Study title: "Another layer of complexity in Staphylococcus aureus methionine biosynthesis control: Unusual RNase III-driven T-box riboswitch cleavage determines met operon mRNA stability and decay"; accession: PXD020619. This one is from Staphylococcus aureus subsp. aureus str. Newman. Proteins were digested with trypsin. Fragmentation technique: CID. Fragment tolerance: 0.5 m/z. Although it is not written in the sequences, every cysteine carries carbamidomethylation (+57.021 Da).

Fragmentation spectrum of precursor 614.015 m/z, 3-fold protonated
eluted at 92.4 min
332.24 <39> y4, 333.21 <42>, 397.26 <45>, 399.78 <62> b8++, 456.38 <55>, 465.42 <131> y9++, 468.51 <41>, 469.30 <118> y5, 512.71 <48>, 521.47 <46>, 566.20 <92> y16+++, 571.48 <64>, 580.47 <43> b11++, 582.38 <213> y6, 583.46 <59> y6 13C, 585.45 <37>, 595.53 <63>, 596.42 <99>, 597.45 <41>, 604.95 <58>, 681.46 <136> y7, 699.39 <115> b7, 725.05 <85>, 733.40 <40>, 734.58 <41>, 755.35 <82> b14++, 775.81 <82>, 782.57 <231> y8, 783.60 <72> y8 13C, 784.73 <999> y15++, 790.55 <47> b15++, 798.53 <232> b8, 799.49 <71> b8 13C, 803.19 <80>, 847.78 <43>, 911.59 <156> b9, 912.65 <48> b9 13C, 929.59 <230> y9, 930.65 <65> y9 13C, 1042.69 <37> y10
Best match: SGKPTVEVIFTVLHAGGK [confident]
Modifications: none
Elemental formula: C84H138N22O24
Theoretical neutral mass: 1839.0254 Da
Intensity explained: 76%
Cleavages seen: 11 of 17
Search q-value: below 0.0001